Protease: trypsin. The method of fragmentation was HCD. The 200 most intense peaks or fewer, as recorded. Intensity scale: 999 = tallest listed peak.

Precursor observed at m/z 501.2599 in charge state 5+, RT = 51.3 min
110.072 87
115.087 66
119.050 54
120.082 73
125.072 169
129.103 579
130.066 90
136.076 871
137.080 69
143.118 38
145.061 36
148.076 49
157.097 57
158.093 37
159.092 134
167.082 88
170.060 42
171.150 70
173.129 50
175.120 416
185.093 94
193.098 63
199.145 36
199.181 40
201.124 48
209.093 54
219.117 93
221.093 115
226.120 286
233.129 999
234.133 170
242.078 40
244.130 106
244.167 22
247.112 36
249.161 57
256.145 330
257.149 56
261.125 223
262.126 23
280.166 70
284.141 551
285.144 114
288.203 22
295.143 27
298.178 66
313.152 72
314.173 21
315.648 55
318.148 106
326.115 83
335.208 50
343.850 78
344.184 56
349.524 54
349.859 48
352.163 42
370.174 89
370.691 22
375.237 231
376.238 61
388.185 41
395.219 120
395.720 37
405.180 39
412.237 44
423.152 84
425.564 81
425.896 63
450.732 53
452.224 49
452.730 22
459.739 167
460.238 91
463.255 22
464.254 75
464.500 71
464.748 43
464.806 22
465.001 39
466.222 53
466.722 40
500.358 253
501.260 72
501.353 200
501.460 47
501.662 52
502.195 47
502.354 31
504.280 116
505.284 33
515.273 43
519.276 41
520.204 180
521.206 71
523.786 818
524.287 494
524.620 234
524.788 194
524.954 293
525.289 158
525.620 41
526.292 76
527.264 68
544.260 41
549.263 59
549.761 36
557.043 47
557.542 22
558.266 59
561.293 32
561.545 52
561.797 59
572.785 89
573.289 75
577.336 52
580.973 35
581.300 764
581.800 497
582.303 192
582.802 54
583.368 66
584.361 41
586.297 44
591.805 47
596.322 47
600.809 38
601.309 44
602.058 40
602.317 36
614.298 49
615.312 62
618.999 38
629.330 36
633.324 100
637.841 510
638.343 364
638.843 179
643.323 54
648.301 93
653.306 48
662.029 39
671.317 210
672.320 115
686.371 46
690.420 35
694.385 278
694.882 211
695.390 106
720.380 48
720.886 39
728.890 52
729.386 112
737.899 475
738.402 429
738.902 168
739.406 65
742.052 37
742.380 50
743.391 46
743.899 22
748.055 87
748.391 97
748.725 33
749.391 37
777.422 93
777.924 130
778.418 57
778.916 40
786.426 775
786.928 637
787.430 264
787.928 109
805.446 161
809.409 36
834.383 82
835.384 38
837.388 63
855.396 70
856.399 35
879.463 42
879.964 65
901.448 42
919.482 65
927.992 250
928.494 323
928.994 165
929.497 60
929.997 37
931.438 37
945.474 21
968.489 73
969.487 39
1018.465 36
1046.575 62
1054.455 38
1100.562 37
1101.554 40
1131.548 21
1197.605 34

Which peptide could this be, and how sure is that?
PYGSDKPWPSLLDKEREESLR
Confidence: 0.99

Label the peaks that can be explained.
imm. Y 136.08, imm. Y isotope 137.08, GS internal 145.06, PS-CO internal 157.10, y(1)-NH3 158.09, imm. W 159.09, PS-H2O internal 167.08, SL-CO internal 173.13, y(1) 175.12, PS internal 185.09, YG-CO internal 193.10, SL internal 201.12, YG internal 221.09, a(2) 233.13, a(2) isotope 234.13, y(4)-NH3^2+ 244.13, PW-CO internal 256.15, PW-CO internal isotope 257.15, b(2) 261.13, b(2) isotope 262.13, PSL-H2O internal 280.17, PW internal 284.14, PW internal isotope 285.14, y(2) 288.20, PSL internal 298.18, b(6)-H2O^2+ 315.65, b(3) 318.15, y(8)^3+ 349.52, y(8)^3+ isotope 349.86, y(3) 375.24, y(3) isotope 376.24, GSDK internal 388.19, y(6)^2+ 395.22, y(6)^2+ isotope 395.72, b(4) 405.18, KPW internal 412.24, YGSD internal 423.15, y(10)^3+ 425.56, y(10)^3+ isotope 425.90, y(7)-H2O^2+ 450.73, y(7)^2+ 459.74, y(7)^2+ isotope 460.24, y(11)^3+ 463.26, b(8)^2+ 466.22, b(8)^2+ isotope 466.72, precursor^5+ 501.26, precursor^5+ isotope 501.46, precursor^5+ 2nd isotope 501.66, y(4) 504.28, y(4) isotope 505.28, y(8)-NH3^2+ 515.27, b(5) 520.20, b(5) isotope 521.21, y(8)^2+ 523.79, y(8)^2+ isotope 524.29, y(8)^2+ 2nd isotope 524.79, y(8)^2+ 3rd isotope 525.29, PSLLD internal 526.29, DKPW internal 527.26, b(10)-H2O^2+ 549.26, b(10)-H2O^2+ isotope 549.76, b(10)^2+ 558.27, y(9)-NH3^2+ 572.79, y(9)-NH3^2+ isotope 573.29, y(9)^2+ 581.30, y(9)^2+ isotope 581.80, y(9)^2+ 2nd isotope 582.30, y(9)^2+ 3rd isotope 582.80, y(5)-H2O 615.31, y(15)^3+ 619.00, y(10)-NH3^2+ 629.33, y(5) 633.32, y(10)^2+ 637.84, y(10)^2+ isotope 638.34, y(10)^2+ 2nd isotope 638.84, b(6) 648.30, y(11)^2+ 694.39, y(11)^2+ isotope 694.88, y(11)^2+ 2nd isotope 695.39, y(12)-H2O^2+ 728.89, y(12)-NH3^2+ 729.39, y(12)^2+ 737.90, y(12)^2+ isotope 738.40, y(12)^2+ 2nd isotope 738.90, y(12)^2+ 3rd isotope 739.41, y(19)^3+ 748.06, y(19)^3+ isotope 748.39, y(19)^3+ 2nd isotope 748.73, y(13)-H2O^2+ 777.42, y(13)-H2O^2+ isotope 777.92, y(13)^2+ 786.43, y(13)^2+ isotope 786.93, y(13)^2+ 2nd isotope 787.43, y(13)^2+ 3rd isotope 787.93, y(14)^2+ 879.46, y(14)^2+ isotope 879.96, y(7)-NH3 901.45, y(15)-NH3^2+ 919.48, y(15)^2+ 927.99, y(15)^2+ isotope 928.49, y(15)^2+ 2nd isotope 928.99, y(15)^2+ 3rd isotope 929.50, b(8) 931.44

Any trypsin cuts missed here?
2: after K14 and R16.

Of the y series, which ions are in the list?
y1, y2, y3, y4, y5, y6, y7, y8, y9, y10, y11, y12, y13, y14, y15 and y19.

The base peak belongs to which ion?
m/z 233.129 is identified as a(2), representing the first 2 residues (PY), charge 1+, minus CO.

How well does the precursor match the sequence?
Expected m/z 501.2583; deviation +3.2 ppm.